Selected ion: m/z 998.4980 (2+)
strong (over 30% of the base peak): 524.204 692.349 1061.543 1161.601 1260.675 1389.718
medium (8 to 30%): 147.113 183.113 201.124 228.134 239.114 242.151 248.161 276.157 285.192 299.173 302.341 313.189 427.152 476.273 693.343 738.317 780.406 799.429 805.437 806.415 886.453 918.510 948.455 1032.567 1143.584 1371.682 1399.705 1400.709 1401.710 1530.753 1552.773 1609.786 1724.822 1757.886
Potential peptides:
- ISADGYEVENLISEDLTK (near certain, 99%)
Modifications: none
Formula: C86H138N20O34
Calculated monoisotopic mass: 1994.9684 Da
Backbone bonds with an ion: 14 of 17
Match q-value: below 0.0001
Residues the ladder does not order: I1-S2, S13-E14, D15-L16
Peak annotations: 147.113 (y1), 183.113 (b2-H2O), 201.124 (b2), 228.134 (int(NL)), 248.161 (y2), 476.273 (y4), 692.349 (y6), 805.437 (y7), 918.510 (y8), 1032.567 (y9), 1143.584 (y10-H2O), 1161.601 (y10), 1260.675 (y11), 1389.718 (y12), 1552.773 (y13), 1609.786 (y14), 1724.822 (y15)

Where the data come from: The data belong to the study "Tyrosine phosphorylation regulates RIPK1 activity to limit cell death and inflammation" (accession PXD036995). Sample from Homo sapiens. Peptides were produced with trypsin as the protease. Instrument: Orbitrap Fusion (fragmentation by HCD).